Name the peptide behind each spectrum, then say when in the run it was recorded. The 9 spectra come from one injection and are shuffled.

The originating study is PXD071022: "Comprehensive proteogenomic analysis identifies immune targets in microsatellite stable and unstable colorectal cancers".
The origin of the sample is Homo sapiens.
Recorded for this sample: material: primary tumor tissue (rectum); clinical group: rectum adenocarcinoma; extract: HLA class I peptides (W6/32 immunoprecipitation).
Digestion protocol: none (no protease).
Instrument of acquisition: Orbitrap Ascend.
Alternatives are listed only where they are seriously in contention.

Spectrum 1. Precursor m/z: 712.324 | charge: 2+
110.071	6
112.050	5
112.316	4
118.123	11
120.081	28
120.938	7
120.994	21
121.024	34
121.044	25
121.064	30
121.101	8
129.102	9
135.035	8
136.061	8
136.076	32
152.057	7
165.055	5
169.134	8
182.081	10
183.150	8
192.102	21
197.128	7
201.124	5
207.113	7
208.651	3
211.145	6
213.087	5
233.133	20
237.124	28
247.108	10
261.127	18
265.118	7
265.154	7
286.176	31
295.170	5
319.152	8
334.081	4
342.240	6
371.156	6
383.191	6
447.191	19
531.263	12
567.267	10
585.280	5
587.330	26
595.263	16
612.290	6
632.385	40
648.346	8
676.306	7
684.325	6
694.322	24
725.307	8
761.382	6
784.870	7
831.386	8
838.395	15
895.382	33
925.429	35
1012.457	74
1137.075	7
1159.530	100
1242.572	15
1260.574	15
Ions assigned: 120.081 [Imm-F], 136.076 [Imm-Y], 182.081 [y1], 237.124 [a2], 247.108 [b2-H2O], 265.118 [b2], 725.307 [y5], 838.395 [y6], 925.429 [y7], 1012.457 [y8], 1159.530 [y9], 1242.572 [b10], 1260.574 [y10]
Possible peptides:
  YTFSSIEREEY (confident, 99%)
Eluted at 75.0 min

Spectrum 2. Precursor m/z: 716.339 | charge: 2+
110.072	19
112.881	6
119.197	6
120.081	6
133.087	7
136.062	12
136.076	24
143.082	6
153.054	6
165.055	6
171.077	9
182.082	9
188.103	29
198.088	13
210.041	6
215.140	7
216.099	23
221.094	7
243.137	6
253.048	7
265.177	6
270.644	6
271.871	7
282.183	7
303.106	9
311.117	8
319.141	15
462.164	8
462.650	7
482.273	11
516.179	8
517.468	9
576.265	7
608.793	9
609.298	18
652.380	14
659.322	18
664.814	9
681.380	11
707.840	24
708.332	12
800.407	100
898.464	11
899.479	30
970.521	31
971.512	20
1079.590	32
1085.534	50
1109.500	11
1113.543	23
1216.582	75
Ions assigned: 110.072 [Imm-H], 136.076 [Imm-Y], 182.082 [y1], 188.103 [a2], 198.088 [b2-H2O], 216.099 [b2], 319.141 [y2], 462.164 [b4], 482.273 [PRID internal], 516.179 [b5-NH3], 608.793 [y10++], 659.322 [y11++], 800.407 [y6], 899.479 [y7], 970.521 [y8], 1085.534 [y9], 1113.543 [b10], 1216.582 [y10]
Possible peptides:
  NTMDAVPRIDHY (confident, 99%)
Eluted at 64.3 min

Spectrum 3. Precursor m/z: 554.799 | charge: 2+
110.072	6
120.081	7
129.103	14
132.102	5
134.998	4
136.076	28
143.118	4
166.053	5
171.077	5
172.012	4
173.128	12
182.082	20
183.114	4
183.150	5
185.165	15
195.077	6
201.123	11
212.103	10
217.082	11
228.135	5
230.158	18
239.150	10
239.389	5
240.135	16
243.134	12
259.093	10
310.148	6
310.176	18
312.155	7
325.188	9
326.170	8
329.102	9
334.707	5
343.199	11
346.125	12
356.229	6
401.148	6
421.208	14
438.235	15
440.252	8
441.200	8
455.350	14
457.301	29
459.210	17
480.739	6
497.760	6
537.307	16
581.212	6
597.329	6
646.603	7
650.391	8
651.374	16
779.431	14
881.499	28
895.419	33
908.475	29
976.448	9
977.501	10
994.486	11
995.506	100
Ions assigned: 136.076 [Imm-Y], 173.128 [a2], 182.082 [y1], 183.114 [b2-H2O], 201.123 [b2], 217.082 [SE internal], 228.135 [VQ internal], 243.134 [EL internal], 259.093 [EE internal], 310.176 [y2], 312.155 [b3-H2O], 346.125 [SEE internal], 356.229 [VQK internal], 421.208 [y3-NH3], 438.235 [y3], 441.200 [b4-H2O], 459.210 [b4], 537.307 [y4], 650.391 [y5], 779.431 [y6], 908.475 [y7], 977.501 [y8-H2O], 995.506 [y8]
Possible peptides:
  ISEELVQKY (confident, 99%)
Eluted at 56.7 min

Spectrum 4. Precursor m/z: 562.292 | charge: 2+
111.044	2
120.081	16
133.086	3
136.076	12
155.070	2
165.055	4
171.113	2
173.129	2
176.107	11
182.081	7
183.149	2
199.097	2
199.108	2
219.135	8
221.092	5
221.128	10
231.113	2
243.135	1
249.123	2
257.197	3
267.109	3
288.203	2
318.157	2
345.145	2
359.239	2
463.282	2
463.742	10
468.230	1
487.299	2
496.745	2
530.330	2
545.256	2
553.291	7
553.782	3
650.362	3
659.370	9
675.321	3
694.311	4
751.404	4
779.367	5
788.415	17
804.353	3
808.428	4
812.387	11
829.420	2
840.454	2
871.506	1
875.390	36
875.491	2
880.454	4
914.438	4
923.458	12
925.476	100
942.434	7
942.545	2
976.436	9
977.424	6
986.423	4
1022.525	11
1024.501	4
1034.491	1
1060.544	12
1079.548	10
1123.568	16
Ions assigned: 171.113 [a2], 199.108 [b2], 288.203 [y2], 318.157 [b3-H2O], 496.745 [b8++], 530.330 [y4], 553.291 [precursor-H2O++], 553.782 [precursor-NH3++], 659.370 [y5], 788.415 [y6], 925.476 [y7], 1022.525 [y8], 1123.568 [precursor]
Possible peptides:
  TPHEELERL (confident, 99%)
Likely interfering peptide: FTAERSSYY (2+), giving 182.081 [y1], 249.123 [b2], 345.145 [y2], 779.367 [b7], 804.353 [y6], 875.390 [y7], 942.434 [b8], 976.436 [y8]
Eluted at 47.3 min

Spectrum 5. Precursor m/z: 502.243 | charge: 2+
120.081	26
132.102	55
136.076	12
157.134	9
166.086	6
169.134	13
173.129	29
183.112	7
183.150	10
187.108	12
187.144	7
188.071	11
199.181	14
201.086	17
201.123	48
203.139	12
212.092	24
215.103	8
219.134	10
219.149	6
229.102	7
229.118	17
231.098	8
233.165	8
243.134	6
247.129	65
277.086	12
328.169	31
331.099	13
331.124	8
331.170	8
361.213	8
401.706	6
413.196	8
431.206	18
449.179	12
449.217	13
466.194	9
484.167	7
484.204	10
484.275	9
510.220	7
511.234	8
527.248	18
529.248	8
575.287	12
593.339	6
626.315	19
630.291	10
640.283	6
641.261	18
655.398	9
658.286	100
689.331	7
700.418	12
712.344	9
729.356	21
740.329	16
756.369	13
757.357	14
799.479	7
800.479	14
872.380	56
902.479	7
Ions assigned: 132.102 [y1], 229.102 [b2], 229.118 [y2-H2O], 247.129 [y2], 328.169 [b3], 331.124 [SNE internal], 511.234 [b5-H2O], 527.248 [PVSNE internal], 529.248 [b5], 626.315 [PVSNEV internal], 630.291 [a6], 640.283 [b6-H2O], 641.261 [b6-NH3], 658.286 [b6], 729.356 [a7], 740.329 [b7-NH3], 757.357 [b7], 872.380 [b8]
Possible peptides:
  MPVSNEVDL (confident, 98%)
Eluted at 72.0 min

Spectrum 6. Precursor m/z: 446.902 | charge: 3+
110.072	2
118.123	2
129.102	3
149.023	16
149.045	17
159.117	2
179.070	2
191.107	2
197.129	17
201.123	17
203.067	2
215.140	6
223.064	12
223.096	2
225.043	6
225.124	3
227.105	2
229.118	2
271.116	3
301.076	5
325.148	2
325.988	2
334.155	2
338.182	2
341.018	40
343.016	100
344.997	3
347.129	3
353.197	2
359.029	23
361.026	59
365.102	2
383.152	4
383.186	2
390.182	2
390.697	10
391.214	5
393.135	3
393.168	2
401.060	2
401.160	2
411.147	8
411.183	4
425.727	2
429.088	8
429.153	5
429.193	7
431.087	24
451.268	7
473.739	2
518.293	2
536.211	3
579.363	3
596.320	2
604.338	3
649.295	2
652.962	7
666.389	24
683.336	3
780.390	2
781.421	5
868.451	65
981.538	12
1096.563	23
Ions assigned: 215.140 [a2], 225.124 [b2-H2O], 338.182 [y2], 391.214 [y6++], 425.727 [y7-H2O++], 451.268 [y3], 579.363 [y4], 596.320 [y10-H2O++], 666.389 [y5], 781.421 [y6], 868.451 [y7], 981.538 [y8], 1096.563 [y9]
Possible peptides:
  ELDISDSKIRY (confident, 99%)
Eluted at 66.1 min

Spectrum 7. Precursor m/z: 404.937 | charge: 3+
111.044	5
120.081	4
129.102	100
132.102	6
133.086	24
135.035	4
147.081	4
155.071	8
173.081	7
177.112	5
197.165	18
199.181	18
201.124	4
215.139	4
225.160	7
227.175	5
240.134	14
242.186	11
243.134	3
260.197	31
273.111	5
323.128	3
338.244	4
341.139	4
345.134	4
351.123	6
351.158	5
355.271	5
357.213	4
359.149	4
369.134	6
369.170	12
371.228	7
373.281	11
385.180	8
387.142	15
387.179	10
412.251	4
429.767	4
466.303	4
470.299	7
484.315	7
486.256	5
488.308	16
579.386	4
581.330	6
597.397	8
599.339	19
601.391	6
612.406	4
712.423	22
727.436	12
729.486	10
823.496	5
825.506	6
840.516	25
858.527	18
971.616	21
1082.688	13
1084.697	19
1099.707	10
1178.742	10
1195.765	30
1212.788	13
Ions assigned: 132.102 [y1], 225.160 [b2-NH3], 242.186 [b2], 260.197 [y2], 338.244 [b3-NH3], 355.271 [b3], 357.213 [KLD internal], 371.228 [IEK internal], 373.281 [y3], 412.251 [b7-NH3++], 429.767 [y7++], 466.303 [b4-H2O], 470.299 [y4-H2O], 484.315 [b4], 486.256 [EKLD internal], 488.308 [y4], 601.391 [y5], 612.406 [b5], 729.486 [y6], 823.496 [b7-NH3], 840.516 [b7], 858.527 [y7], 971.616 [y8], 1084.697 [y9], 1212.788 [precursor]
Possible peptides:
  KLIEKLDIKL (confident, 99%)
Eluted at 78.8 min

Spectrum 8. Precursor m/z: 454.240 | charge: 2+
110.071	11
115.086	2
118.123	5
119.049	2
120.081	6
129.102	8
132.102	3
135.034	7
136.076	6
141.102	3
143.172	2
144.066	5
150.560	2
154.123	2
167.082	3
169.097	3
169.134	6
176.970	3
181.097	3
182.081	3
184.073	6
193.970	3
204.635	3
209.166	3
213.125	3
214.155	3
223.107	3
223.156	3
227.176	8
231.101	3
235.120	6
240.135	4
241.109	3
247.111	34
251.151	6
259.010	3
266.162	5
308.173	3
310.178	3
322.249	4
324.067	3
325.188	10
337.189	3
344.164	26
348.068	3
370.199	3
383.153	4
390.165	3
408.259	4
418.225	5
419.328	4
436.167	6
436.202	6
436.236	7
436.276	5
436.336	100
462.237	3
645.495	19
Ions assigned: 141.102 [a2], 169.097 [b2], 240.135 [b3], 247.111 [y2], 337.189 [b4], 344.164 [y3]
Possible peptides:
  APAPVQPPM (confident, 98%)
Eluted at 54.7 min

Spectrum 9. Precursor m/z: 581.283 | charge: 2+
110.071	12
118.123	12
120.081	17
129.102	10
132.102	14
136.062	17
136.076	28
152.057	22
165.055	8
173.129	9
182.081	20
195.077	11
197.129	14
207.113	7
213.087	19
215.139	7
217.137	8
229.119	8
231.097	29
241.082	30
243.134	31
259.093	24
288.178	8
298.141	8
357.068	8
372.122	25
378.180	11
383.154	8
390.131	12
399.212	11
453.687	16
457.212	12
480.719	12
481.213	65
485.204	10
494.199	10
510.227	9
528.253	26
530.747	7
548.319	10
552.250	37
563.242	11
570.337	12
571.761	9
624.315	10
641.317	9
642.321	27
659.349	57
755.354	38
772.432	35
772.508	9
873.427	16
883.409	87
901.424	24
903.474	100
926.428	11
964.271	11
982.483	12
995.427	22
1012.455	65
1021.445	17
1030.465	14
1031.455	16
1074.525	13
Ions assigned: 132.102 [y1], 231.097 [a2], 241.082 [b2-H2O], 243.134 [y2-H2O], 259.093 [b2], 372.122 [b3-H2O], 378.180 [b6-H2O++], 390.131 [b3], 399.212 [RNQ internal], 485.204 [b4-H2O], 528.253 [RNQE internal], 642.321 [y5-NH3], 659.349 [y5], 755.354 [b6-H2O], 772.432 [y6], 873.427 [a7], 883.409 [b7-H2O], 901.424 [b7], 903.474 [y7], 1012.455 [b8-H2O], 1030.465 [b8]
Possible peptides:
  EEMIRNQEL (confident, 99%)
Eluted at 50.8 min